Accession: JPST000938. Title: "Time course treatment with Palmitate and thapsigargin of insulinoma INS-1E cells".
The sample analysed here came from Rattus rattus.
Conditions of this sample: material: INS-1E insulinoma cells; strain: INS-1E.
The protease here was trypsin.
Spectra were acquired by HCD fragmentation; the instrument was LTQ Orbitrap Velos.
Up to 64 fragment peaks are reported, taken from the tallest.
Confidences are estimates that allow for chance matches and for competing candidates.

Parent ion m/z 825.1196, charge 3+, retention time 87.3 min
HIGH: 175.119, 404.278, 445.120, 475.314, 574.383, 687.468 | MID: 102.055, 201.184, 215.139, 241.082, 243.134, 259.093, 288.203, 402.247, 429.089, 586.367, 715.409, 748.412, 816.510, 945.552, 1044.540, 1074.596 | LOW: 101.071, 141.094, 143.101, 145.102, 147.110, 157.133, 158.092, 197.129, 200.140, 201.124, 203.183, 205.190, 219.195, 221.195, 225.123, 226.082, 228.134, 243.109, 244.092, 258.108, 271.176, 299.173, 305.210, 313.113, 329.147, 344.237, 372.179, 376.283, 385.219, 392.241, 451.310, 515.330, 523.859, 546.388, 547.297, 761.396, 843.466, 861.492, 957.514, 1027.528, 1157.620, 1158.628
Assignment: [iTRAQ8plex]-VAVLEEELELSNQEALNLR - 99%
Precursor mass error: -0.4 ppm
Bond coverage: 17 of 18
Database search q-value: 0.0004
Observed mass: 2472.337 Da
Residues whose order the peaks leave open: L8-E9
Identified fragments:
101.071 → Q immonium
102.055 → E immonium
158.092 → y1-NH3
175.119 → y1
200.140 → LN-CO internal
201.124 → LS internal
215.139 → LE-CO internal
225.123 → LE-H2O internal
228.134 → LN internal
241.082 → EE-H2O internal
243.109 → NQ internal
243.134 → LE internal
258.108 → QE internal
259.093 → EE internal
271.176 → y2-NH3
288.203 → y2
299.173 → ALN internal
305.210 → cleaved tag
329.147 → QEA internal
372.179 → LEE internal
376.283 → a1
385.219 → y3-NH3
402.247 → y3
404.278 → b1
475.314 → b2
515.330 → y4
546.388 → a3
574.383 → b3
586.367 → y5
687.468 → b4
715.409 → y6
816.510 → b5
843.466 → y7
945.552 → b6
957.514 → y8
1027.528 → y9-NH3
1044.540 → y9
1074.596 → b7
1157.620 → y10
1158.628 → y10 isotope